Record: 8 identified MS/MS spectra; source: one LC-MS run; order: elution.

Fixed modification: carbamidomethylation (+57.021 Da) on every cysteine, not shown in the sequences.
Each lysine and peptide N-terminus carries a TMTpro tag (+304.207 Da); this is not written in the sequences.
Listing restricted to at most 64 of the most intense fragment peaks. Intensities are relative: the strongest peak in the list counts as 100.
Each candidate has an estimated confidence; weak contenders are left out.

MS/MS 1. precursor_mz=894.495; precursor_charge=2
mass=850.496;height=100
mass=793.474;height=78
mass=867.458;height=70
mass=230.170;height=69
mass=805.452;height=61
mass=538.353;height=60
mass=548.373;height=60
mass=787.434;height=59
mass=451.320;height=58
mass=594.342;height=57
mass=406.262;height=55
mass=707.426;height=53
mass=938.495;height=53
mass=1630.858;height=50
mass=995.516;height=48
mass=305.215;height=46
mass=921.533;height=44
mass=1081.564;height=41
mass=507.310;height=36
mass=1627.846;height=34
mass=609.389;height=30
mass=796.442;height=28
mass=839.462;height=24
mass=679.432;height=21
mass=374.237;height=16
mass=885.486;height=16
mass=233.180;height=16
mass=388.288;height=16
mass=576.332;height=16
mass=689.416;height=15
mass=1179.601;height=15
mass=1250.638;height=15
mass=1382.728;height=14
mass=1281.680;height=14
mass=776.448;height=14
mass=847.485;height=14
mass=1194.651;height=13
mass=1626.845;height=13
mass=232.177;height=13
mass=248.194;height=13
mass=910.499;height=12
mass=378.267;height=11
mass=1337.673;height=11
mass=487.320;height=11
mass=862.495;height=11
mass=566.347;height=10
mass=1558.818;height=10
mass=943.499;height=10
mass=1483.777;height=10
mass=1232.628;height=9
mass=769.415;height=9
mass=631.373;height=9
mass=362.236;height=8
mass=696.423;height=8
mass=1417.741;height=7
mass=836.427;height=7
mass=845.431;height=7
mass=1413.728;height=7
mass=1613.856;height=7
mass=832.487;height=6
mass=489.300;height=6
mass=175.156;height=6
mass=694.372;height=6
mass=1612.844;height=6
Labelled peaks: y1 = 451.320, y2 = 538.353, y3 = 609.389, y4 = 696.423, y5 = 793.474, y6 = 850.496, y7 = 921.533, y8 = 1081.564, y9 = 1194.651, y10 = 1281.680, y11 = 1382.728, b1 = 406.262, b2 = 507.310, b3 = 594.342, b4 = 707.426, b5 = 867.458, b6 = 938.495, b7 = 995.516, b9 = 1179.601, b10 = 1250.638, b11 = 1337.673, y5-17 = 776.448, y6-18 = 832.487, b2-18 = 489.300, b3-18 = 576.332, b4-18 = 689.416, b10-18 = 1232.628, a1 = 378.267, a3 = 566.347, a4 = 679.432, a5 = 839.462, a6 = 910.499, precursor-18^2 = 885.486, intact tag = 305.215
Peptide: TTSLCAGPSASK
Chance of being right: 99%
Explained intensity: 65%
Protein match: Kanadaptin (SLC4A1AP, Q9BWU0)
Order taken from the database: none

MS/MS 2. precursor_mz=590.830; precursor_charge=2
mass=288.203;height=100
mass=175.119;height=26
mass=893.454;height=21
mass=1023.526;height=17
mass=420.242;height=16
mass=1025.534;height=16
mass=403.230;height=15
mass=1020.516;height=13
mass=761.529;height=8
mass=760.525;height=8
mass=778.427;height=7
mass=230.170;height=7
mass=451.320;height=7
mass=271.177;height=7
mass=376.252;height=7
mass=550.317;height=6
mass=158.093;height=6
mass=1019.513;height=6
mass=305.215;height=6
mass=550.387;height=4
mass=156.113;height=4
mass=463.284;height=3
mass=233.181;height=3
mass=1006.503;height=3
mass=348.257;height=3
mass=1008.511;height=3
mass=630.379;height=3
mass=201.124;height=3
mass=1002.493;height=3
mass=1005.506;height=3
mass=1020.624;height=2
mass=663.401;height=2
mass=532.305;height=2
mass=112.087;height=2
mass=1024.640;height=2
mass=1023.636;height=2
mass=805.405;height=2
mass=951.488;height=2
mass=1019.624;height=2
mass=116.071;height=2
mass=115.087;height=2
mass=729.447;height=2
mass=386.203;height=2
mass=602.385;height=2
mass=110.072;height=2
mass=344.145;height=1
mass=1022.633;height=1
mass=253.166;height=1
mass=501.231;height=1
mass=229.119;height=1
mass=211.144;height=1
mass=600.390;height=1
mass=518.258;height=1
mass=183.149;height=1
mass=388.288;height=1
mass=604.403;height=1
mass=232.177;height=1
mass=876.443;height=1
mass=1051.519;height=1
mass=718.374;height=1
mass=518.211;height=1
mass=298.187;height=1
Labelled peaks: y1 = 175.119, y2 = 288.203, y3 = 403.230, y4 = 518.258, y6 = 718.374, y7 = 805.405, b1 = 376.252, b2 = 463.284, b3 = 550.317, b4 = 663.401, b5 = 778.427, b6 = 893.454, y1-17 = 158.093, y2-17 = 271.177, y3-17 = 386.203, y4-17 = 501.231, b3-18 = 532.305, a1 = 348.257, int SL = 201.124, int LD = 229.119, int LDD = 344.145, R-17 immonium = 112.087, intact tag = 305.215
Peptide: ASSLDDLR
Chance of being right: 99%
Explained intensity: 59%
Protein match: 28S rRNA (cytosine-C(5))-methyltransferase (NSUN5, Q96P11)
Order taken from the database: none

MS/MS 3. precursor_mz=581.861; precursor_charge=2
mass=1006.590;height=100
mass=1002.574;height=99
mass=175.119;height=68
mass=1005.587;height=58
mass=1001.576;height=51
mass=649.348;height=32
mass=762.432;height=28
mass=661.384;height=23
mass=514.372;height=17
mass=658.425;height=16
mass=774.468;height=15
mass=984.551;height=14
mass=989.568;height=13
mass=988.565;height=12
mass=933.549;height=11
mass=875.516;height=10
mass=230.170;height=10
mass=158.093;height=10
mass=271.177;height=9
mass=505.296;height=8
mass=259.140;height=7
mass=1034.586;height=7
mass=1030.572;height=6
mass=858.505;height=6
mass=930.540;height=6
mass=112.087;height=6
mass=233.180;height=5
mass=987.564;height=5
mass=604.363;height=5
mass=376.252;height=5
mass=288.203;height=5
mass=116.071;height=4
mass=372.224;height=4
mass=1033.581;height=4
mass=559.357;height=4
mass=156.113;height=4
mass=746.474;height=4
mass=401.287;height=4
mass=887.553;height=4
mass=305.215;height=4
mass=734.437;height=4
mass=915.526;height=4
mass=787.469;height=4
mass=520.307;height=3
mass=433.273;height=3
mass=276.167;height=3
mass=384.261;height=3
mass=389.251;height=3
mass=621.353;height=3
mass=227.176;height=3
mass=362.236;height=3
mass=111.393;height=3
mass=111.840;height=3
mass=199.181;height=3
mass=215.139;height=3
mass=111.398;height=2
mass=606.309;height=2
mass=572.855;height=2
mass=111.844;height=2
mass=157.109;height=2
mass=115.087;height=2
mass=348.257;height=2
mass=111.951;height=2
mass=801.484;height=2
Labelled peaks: y1 = 175.119, y2 = 288.203, y3 = 401.287, y4 = 514.372, y7 = 801.484, b1 = 362.236, b2 = 433.273, b3 = 520.307, b4 = 649.348, b5 = 762.432, b6 = 875.516, y1-18 = 157.109, y1-17 = 158.093, y2-17 = 271.177, y3-17 = 384.261, a4 = 621.353, a5 = 734.437, precursor-18^2 = 572.855, R-17 immonium = 112.087, intact tag = 305.215
Peptide: GASEIILR
Chance of being right: 95%
Explained intensity: 28%
Protein match: Plasma membrane calcium-transporting ATPase 4 (ATP2B4, P23634)
Order taken from the database: none
Likely also present: AEVGILTR, 2+, precursor 581.86. Ions: y2 = 276.167, y3 = 389.251, b2 = 505.296, y5 = 559.357, b3 = 604.363, y6 = 658.425, b4 = 661.384, b5 = 774.468, y7 = 787.469, b6 = 887.553

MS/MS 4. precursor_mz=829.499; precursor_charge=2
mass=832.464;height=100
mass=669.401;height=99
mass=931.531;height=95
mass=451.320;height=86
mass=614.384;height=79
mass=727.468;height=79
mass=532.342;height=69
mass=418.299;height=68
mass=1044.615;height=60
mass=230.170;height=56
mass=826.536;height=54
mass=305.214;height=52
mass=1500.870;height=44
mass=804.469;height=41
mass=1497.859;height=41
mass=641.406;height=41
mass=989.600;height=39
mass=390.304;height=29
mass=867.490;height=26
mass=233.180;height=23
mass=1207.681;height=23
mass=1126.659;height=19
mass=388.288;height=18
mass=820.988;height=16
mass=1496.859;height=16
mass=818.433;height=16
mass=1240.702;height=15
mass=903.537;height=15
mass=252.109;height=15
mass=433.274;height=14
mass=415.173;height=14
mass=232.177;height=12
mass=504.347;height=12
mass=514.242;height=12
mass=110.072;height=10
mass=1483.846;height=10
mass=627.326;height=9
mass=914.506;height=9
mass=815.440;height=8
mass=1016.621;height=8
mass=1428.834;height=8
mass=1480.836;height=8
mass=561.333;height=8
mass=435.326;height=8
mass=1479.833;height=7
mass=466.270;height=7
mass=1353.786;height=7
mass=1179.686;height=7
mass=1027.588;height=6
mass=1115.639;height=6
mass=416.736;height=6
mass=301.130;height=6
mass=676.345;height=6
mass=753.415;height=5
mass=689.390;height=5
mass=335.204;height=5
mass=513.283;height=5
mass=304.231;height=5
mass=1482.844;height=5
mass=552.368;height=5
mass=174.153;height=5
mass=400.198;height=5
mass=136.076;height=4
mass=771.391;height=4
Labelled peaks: y1 = 451.320, y2 = 614.384, y3 = 727.468, y4 = 826.536, y5 = 989.600, y6 = 1126.659, y7 = 1240.702, b1 = 418.299, b2 = 532.342, b3 = 669.401, b4 = 832.464, b4^2 = 416.736, b5 = 931.531, b5^2 = 466.270, b6 = 1044.615, b7 = 1207.681, b4-17 = 815.440, b5-17 = 914.506, b6-17 = 1027.588, a1 = 390.304, a2 = 504.347, a3 = 641.406, a4 = 804.469, a5 = 903.537, a6 = 1016.621, a7 = 1179.686, precursor-17^2 = 820.988, int NH = 252.109, int HY = 301.130, int HYV = 400.198, int NHY = 415.173, int HYVL = 513.283, int NHYV = 514.242, H immonium = 110.072, Y immonium = 136.076, intact tag = 305.214
Peptide: LNHYVLYK
Chance of being right: 99%
Explained intensity: 76%
Protein match: 26S proteasome non-ATPase regulatory subunit 3 (PSMD3, O43242)
Order taken from the database: none

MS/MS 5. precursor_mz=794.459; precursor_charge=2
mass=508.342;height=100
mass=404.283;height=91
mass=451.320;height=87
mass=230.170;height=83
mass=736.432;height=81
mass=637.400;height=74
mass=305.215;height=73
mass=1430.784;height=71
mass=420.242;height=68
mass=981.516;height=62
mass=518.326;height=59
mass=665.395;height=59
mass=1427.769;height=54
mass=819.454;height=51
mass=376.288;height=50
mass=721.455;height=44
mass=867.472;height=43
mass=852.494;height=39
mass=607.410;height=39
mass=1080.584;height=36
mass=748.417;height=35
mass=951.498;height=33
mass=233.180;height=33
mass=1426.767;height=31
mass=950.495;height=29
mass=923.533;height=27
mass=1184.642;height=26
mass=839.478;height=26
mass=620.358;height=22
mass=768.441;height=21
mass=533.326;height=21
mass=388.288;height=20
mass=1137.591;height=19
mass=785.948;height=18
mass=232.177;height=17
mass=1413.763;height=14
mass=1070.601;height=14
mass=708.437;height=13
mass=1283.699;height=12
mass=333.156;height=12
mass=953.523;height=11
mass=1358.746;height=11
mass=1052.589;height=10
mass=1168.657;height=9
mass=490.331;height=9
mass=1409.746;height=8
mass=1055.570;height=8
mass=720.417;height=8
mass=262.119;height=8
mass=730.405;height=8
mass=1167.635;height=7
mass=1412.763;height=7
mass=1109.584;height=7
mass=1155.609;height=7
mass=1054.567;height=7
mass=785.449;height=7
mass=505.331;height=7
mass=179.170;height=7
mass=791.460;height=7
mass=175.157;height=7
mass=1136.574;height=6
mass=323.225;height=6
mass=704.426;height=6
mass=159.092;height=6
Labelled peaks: y1 = 451.320, y2 = 508.342, y3 = 607.410, y4 = 721.455, y5 = 852.494, y6 = 923.533, y7 = 1070.601, y8 = 1184.642, b1 = 404.283, b2 = 518.326, b3 = 665.395, b4 = 736.432, b5 = 867.472, b6 = 981.516, b7 = 1080.584, y4-17 = 704.426, a1 = 376.288, a2 = 490.331, a3 = 637.400, a4 = 708.437, a5 = 839.478, a6 = 953.523, a7 = 1052.589, precursor-17^2 = 785.948, int NF = 262.119, int NFA = 333.156, intact tag = 305.215
Peptide: VNFAMNVGK
Chance of being right: 90%
Explained intensity: 59%
Protein match: Pyruvate kinase PKM (PKM, P14618)
Order taken from the database: none

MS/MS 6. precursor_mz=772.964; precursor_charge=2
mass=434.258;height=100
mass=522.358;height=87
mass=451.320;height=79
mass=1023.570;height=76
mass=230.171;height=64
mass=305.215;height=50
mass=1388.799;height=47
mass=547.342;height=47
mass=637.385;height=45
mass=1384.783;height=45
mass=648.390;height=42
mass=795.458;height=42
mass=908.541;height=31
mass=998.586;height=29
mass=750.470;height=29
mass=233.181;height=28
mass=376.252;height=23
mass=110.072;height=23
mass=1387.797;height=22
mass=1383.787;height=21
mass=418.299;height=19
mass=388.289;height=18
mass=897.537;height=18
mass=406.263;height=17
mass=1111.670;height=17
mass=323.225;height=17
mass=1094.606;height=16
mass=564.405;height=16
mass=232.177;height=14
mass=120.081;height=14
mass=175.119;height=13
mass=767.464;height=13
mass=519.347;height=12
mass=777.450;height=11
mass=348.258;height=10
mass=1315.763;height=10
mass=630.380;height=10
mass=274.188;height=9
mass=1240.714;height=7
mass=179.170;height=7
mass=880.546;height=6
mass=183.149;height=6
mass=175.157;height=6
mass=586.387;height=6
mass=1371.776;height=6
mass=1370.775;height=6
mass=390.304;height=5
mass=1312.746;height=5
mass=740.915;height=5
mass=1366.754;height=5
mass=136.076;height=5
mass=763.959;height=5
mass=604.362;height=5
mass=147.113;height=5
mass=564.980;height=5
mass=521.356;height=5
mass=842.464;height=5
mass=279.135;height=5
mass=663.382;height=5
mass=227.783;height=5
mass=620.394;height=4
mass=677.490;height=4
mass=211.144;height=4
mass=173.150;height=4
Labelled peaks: y1 = 451.320, y2 = 522.358, y3 = 637.385, y4 = 750.470, y5 = 897.537, y6 = 998.586, y7 = 1111.670, b1 = 434.258, b2 = 547.342, b3 = 648.390, b4 = 795.458, b5 = 908.541, b6 = 1023.570, b7 = 1094.606, b3-18 = 630.380, b4-18 = 777.450, a1 = 406.263, a2 = 519.347, a3 = 620.394, a4 = 767.464, a5 = 880.546, precursor-18^2 = 763.959, F immonium = 120.081, intact tag = 305.215
Peptide: EITFLDAK
Chance of being right: 99%
Explained intensity: 61%
Protein match: Inverted formin-2 (INF2, Q27J81)
Order taken from the database: none

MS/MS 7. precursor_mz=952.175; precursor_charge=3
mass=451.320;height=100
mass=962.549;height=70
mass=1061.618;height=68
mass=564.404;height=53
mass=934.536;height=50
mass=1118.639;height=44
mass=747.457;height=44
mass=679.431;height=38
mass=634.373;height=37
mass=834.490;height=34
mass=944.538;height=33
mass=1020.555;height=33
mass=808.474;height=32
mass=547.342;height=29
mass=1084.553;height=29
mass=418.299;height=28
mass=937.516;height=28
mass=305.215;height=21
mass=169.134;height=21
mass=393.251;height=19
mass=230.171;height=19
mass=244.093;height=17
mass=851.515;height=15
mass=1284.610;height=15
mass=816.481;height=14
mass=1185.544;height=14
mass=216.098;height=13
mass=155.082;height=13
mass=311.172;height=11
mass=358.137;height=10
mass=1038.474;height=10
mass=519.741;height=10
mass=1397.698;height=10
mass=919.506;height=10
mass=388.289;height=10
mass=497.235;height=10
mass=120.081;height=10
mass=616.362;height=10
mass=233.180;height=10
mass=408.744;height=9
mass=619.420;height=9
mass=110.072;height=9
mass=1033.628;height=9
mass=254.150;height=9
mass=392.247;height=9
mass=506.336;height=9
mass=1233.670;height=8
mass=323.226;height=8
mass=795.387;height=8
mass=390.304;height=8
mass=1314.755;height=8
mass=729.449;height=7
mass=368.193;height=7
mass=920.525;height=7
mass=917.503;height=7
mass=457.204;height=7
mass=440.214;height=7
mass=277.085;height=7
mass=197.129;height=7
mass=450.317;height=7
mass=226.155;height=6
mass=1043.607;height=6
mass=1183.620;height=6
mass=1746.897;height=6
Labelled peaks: y1 = 451.320, y2 = 564.404, y3 = 679.431, y4 = 808.474, y5 = 937.516, y6 = 1084.553, y7 = 1183.620, b1 = 418.299, b2 = 547.342, b3 = 634.373, b4 = 747.457, b5 = 834.490, b6 = 962.549, b7 = 1061.618, b8 = 1118.639, b10 = 1314.755, y5-18 = 919.506, y6-64 = 1020.555, y8-64 = 1233.670, b3-18 = 616.362, b4-18 = 729.449, b5-18 = 816.481, b6-18 = 944.538, b7-18 = 1043.607, a1 = 390.304, a7 = 1033.628, int GP = 155.082, int PV-28 = 169.134, int PV = 197.129, int SQ = 216.098, int NE = 244.093, int VGP = 254.150, int M[Oxidation]E = 277.085, int PVN = 311.172, int NEN = 358.137, int GPVN = 368.193, int PVNE = 440.214, int VNEN = 457.204, intact tag = 305.215
Peptide: LESLSQVGPVNENVM[Oxidation]EEDLK
Chance of being right: 99%
Explained intensity: 76%
Protein match: Zinc finger protein 638 (ZNF638, Q14966)
Order taken from the database: P9-V10, N11-N13

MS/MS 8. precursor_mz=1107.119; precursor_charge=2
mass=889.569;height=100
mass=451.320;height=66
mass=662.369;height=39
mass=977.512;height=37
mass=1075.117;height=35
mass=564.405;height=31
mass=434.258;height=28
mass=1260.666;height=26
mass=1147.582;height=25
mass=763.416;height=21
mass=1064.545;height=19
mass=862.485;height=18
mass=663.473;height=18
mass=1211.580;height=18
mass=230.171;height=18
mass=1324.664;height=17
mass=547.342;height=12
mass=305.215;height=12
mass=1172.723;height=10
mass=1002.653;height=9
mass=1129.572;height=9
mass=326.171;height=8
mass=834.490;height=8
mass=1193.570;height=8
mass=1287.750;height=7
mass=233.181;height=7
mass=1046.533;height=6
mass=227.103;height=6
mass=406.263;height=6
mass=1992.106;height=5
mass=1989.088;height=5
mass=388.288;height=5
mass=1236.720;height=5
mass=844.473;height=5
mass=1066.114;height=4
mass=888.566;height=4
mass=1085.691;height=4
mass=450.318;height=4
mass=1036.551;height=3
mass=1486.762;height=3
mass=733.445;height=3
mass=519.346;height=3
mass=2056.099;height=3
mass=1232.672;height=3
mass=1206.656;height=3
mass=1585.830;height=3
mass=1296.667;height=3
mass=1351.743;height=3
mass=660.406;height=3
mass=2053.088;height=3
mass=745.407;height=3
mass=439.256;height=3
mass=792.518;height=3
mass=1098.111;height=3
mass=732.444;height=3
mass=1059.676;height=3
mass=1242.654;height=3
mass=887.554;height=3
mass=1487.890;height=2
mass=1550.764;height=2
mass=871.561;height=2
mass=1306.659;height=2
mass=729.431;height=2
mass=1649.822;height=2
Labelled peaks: y1 = 451.320, y2 = 564.405, y3 = 663.473, y4 = 792.518, y5 = 889.569, y6 = 1002.653, y8 = 1236.720, y9 = 1351.743, b1 = 434.258, b2 = 547.342, b3 = 662.369, b4 = 763.416, b5 = 862.485, b6 = 977.512, b7 = 1064.545, b8 = 1211.580, b9 = 1324.664, b11 = 1550.764, b12 = 1649.822, y5-18 = 871.561, y7-64 = 1085.691, y8-64 = 1172.723, y9-64 = 1287.750, b4-18 = 745.407, b5-18 = 844.473, b7-18 = 1046.533, b8-64 = 1147.582, b8-18 = 1193.570, b9-64 = 1260.666, b9-18 = 1306.659, b11-64 = 1486.762, b12-64 = 1585.830, a1 = 406.263, a2 = 519.346, a5 = 834.490, a7 = 1036.551, a9 = 1296.667, precursor-64^2 = 1075.117, precursor-18^2 = 1098.111, int PE = 227.103, int PEV = 326.171, int IPEV = 439.256, intact tag = 305.215
Peptide: ELDTVDSM[Oxidation]IPEVIK
Chance of being right: 99%
Explained intensity: 87%
Protein match: Multidrug resistance-associated protein 1 (ABCC1, P33527)
Order taken from the database: none

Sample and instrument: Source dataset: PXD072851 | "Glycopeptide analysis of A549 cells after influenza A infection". The digesting enzyme was trypsin. Fragmented by HCD.